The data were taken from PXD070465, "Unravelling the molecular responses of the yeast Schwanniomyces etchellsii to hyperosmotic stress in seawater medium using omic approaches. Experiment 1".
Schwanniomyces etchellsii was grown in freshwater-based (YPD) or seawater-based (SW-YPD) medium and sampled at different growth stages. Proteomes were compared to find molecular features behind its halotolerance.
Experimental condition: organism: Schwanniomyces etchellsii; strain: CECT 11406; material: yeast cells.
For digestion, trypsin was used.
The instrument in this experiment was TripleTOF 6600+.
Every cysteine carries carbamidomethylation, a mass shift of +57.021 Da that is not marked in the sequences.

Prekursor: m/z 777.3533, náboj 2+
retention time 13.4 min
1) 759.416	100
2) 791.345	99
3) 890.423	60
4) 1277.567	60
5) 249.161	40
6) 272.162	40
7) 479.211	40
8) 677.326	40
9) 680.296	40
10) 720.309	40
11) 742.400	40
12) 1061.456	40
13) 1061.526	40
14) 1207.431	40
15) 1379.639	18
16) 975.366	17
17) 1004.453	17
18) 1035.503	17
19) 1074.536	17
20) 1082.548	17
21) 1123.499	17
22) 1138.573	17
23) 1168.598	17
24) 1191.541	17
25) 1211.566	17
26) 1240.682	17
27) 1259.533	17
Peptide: YLSEGNVAVCDGNR (90%)
Intensity explained: 35%
Bonds covered: 5 of 13
Neutral mass: 1552.692 Da
Stretches of unproven order: Y1-L2, S3-G5, V9-R14
Peak annotations: 720.31 -> y6 | 791.35 -> y7 | 890.42 -> y8 | 1004.45 -> y9 | 1277.57 -> y12 | 1259.53 -> y12-H2O | 249.16 -> a2